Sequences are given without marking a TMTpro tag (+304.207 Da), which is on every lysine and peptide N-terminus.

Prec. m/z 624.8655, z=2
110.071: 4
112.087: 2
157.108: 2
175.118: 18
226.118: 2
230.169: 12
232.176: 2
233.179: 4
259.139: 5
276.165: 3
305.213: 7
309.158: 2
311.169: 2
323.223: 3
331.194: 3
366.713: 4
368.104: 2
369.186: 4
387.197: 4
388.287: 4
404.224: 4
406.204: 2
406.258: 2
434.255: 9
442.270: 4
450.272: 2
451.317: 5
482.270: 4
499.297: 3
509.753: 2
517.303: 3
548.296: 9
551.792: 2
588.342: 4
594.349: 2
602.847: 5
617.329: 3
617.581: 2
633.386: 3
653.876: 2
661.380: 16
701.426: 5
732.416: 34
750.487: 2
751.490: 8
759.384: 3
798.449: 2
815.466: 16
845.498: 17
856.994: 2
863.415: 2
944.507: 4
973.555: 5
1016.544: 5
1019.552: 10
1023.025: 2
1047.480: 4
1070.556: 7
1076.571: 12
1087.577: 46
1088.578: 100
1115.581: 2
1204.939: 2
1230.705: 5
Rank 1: ENLAIQTR (prob. 99%)
Modifications: only the fixed ones
Molecular formula: C47[13C]7H94N14[15N]2O17
Monoisotopic mass: 1247.7158 Da
Precursor error: +0.5 ppm
Bonds covered: 7 of 7
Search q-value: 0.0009
Species: Mus musculus
Identified fragments:
110.071: 4 [?]
112.087: 2 [imm R-17]
157.108: 2 [y1-18]
175.118: 18 [y1]
226.118: 2 [?]
230.169: 12 [?]
232.176: 2 [?]
233.179: 4 [?]
259.139: 5 [y2-17]
276.165: 3 [y2]
305.213: 7 [whole tag]
309.158: 2 [?]
311.169: 2 [?]
323.223: 3 [?]
331.194: 3 [?]
366.713: 4 [?]
368.104: 2 [?]
369.186: 4 [?]
387.197: 4 [y3-17]
388.287: 4 [?]
404.224: 4 [y3]
406.204: 2 [?]
406.258: 2 [a1]
434.255: 9 [b1]
442.270: 4 [?]
450.272: 2 [?]
451.317: 5 [?]
482.270: 4 [?]
499.297: 3 [y4-18]
509.753: 2 [?]
517.303: 3 [y4]
548.296: 9 [b2]
551.792: 2 [?]
588.342: 4 [y5]
594.349: 2 [?]
602.847: 5 [?]
617.329: 3 [?]
617.581: 2 [?]
633.386: 3 [a3]
653.876: 2 [?]
661.380: 16 [b3]
701.426: 5 [y6]
732.416: 34 [b4]
750.487: 2 [?]
751.490: 8 [?]
759.384: 3 [?]
798.449: 2 [y7-17]
815.466: 16 [y7]
845.498: 17 [b5]
856.994: 2 [?]
863.415: 2 [?]
944.507: 4 [?]
973.555: 5 [b6]
1016.544: 5 [?]
1019.552: 10 [?]
1023.025: 2 [?]
1047.480: 4 [?]
1070.556: 7 [?]
1076.571: 12 [?]
1087.577: 46 [?]
1088.578: 100 [?]
1115.581: 2 [?]
1204.939: 2 [?]
1230.705: 5 [?]

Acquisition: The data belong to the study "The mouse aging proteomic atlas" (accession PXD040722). Sample organism: Mus musculus. Experimental condition: strain: C57BL/6J; genotype: wild type; mixed in run: ages 6, 15, 24 and 30 months. Proteins were cut into peptides with trypsin. Run on Orbitrap Fusion Lumos.